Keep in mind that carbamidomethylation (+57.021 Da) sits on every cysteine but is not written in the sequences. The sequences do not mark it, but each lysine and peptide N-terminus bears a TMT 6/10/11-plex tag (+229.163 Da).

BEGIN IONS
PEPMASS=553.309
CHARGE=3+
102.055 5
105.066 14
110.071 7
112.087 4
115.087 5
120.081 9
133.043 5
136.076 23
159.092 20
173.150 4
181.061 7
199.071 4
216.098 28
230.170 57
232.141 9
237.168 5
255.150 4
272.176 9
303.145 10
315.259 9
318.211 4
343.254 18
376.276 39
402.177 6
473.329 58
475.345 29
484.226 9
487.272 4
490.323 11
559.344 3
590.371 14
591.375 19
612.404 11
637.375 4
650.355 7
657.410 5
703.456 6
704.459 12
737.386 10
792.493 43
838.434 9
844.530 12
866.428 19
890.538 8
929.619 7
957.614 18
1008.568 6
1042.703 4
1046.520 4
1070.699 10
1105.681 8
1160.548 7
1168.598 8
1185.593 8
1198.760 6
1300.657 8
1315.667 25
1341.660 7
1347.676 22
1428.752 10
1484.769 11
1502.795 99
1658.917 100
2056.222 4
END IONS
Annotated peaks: E immonium at 102.06, R-NH3 immonium at 112.09, F immonium at 120.08, C(cam) immonium at 133.04, Y immonium at 136.08, whole tag at 230.17, y2 2+ at 237.17, a1 at 315.26, b1 at 343.25, y1 at 376.28, y2 at 473.33, b2 at 490.32, y3-NH3 at 612.40, b3 at 650.36, b4 at 737.39, y4 at 792.49, a5 at 838.43, b5 at 866.43, y6 at 1008.57, y7 at 1168.60, b7 at 1185.59, y8 at 1315.67
Top candidate: LFCSEYRPK
P(correct): 0.99
Competing matches: -
Modifications: only the fixed ones | Molecular formula: C70[13C]8H122N16[15N]2O19S | Theoretical neutral mass: 1656.9063 Da | Observed mass: 1656.905 Da | Termini: one end was not made by the enzyme | Order taken from the database: Y6-R7

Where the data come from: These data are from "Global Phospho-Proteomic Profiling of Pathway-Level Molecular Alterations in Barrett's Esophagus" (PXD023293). Sample species: Homo sapiens. Sample details: material: esophageal biopsy; multiplexed: Barrett's esophagus, paired adjacent normal and non-Barrett's control biopsies. Proteolytic enzyme: trypsin. Instrument for these spectra: Q Exactive HF-X. Multiply charged fragments may be listed at their singly charged m/z, since the data were charge-deconvoluted.